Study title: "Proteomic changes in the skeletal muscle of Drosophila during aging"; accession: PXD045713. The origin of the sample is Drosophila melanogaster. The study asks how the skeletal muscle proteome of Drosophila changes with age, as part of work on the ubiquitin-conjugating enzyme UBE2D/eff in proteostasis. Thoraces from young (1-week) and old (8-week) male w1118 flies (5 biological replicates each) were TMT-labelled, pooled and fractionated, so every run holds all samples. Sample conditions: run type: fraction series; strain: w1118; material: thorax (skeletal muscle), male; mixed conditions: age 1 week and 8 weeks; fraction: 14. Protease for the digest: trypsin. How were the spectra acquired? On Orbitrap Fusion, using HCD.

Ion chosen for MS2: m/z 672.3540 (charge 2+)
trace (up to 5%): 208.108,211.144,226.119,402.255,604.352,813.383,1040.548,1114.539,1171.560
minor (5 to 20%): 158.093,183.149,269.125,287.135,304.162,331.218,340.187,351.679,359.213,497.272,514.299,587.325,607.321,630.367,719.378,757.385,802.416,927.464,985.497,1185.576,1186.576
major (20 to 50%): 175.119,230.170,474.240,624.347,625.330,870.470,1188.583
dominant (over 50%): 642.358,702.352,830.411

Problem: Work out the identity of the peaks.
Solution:
y1 175.119
y2 304.162
y4 514.299
y5 642.358
y6 757.385
y7 870.470
y8 985.497
b1 359.213
b2 474.240
b3 587.325
b4 702.352
b5 830.411
b6 927.464
b7 1040.548
y1-NH3 158.093
y2-NH3 287.135
y4-NH3 497.272
y5-H2O 624.347
y5-NH3 625.330
b5-NH3 813.383
a1 331.218
a5 802.416
internal PI-CO 183.149
internal PI 211.144
internal QP 226.119
internal PIE 340.187
tag ion 230.170

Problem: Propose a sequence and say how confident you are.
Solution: [TMT6plex]-EDLDQPIER
How sure: almost certain

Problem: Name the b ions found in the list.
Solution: b1, b2, b3, b4, b5, b6 and b7.

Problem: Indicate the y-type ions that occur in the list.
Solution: y1, y2, y4, y5, y6, y7 and y8.